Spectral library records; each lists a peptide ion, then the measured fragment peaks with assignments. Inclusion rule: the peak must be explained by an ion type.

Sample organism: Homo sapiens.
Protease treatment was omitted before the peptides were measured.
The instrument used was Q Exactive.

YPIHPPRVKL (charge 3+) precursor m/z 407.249
132.102	88	y1
136.076	411	imm Y
348.201	101	int(PIH)
578.380	32	int(PPRVK)
612.419	76	y5
709.470	999	y6
846.532	447	y7
1056.666	558	y9
Certainty: near certain, 99%

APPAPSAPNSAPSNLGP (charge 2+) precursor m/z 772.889
141.102	81	a2
169.097	126	b2
173.092	507	y2
266.150	144	b3
281.124	90	int(PNS-H2O)
299.135	211	int(PNS)
337.186	253	b4
412.219	146	int(PSNL)
450.233	52	int(PPAPS)
469.241	65	y5-H2O
521.273	140	b6
564.315	56	a7
567.279	53	y6-NH3
584.304	289	y6
592.309	355	b7
764.369	53	prec-NH3^2
872.429	64	b10-H2O
890.434	175	b10
933.477	118	a11
943.467	113	b11-H2O
953.470	58	y10
961.473	999	b11
1208.583	58	y13
1259.598	340	b14
1372.684	258	b15
1429.700	133	b16
Certainty: near certain, 99%

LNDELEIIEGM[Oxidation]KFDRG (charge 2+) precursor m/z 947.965
232.140	35	y2
343.162	53	b3
358.161	34	int(DEL)
359.120	32	int(NDE)
444.209	37	a4
455.177	32	b4-NH3
472.201	118	b4
494.238	33	y4
622.333	38	y5
714.325	109	b6
826.391	122	y7
891.433	98	y15^2
939.450	29	prec-NH3^2
955.432	161	y8
1004.522	140	y9-CH4SO
1068.519	310	y9
1117.604	54	y10-CH4SO
1181.600	121	y10
1246.643	130	y11-CH4SO
1310.654	111	y11
1423.730	34	y12
1894.927	999	prec
Certainty: near certain, 99%